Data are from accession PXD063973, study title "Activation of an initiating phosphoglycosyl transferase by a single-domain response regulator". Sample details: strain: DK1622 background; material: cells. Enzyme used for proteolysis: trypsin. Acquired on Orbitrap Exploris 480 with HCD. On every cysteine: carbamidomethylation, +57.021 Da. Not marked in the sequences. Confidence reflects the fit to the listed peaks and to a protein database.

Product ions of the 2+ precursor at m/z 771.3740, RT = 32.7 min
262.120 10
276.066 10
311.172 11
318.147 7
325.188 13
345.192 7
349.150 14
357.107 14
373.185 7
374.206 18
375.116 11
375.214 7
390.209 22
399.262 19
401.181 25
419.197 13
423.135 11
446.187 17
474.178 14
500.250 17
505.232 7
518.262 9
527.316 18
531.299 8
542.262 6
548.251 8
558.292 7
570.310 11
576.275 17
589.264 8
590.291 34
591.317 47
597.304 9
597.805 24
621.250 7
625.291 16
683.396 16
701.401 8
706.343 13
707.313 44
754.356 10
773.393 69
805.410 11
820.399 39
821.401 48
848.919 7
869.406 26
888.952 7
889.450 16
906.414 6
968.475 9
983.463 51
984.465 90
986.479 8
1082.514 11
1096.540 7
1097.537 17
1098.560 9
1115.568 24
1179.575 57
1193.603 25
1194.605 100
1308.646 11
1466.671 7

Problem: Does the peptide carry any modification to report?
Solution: The answer is no.

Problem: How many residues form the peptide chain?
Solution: Length: 14 residues.

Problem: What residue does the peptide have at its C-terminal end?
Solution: Arginine, symbol R.

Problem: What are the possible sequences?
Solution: SFNPIYIMADSGAR
Posterior probability: 99%

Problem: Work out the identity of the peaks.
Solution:
b3: 349.150
y4-NH3: 373.185
y4: 390.209
y5: 505.232
b5-NH3: 542.262
y6: 576.275
y11²⁺: 597.304
y7: 707.313
y8: 820.399
y9: 983.463
y10: 1096.540
y11: 1193.603